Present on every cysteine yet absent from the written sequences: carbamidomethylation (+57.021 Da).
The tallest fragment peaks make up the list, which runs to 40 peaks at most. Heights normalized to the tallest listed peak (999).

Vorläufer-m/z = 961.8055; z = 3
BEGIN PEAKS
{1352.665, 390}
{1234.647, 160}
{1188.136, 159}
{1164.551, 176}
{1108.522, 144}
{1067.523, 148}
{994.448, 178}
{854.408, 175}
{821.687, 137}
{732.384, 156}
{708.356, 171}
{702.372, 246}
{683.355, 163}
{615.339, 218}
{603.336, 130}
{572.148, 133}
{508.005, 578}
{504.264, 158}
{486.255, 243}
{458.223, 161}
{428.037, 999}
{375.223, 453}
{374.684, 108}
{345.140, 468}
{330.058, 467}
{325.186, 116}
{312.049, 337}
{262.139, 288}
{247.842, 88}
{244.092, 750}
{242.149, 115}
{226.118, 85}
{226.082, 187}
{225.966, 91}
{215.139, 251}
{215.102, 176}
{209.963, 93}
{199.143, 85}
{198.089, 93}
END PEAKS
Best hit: LTQDVLNIACEHHWVTYAEVEIDK
Probability correct: 0.90
Other contenders: none
Modified residues: only the fixed ones
Chemical formula: C128H195N33O41S
Theoretical neutral mass: 2882.3909 Da
Residues the ladder does not order: L1-T2, Q3-D4, V5-H13, W14-V15, T16-E19, D23-K24
Peak assignments: int. TQD (345.140), y3 (375.223), y11 (1352.665), y2 (262.139), b2 (215.139), y4-H2O (486.255), b4 (458.223), y4 (504.264), y9 (1067.523), y5 (603.336), b3-H2O (325.186)

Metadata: Runs appear to be phosphoproteomic analyses (HAMMOC phosphopeptide enrichment) of Klebsiella pneumoniae and a magA-related sample. Peptides were generated by digestion with trypsin.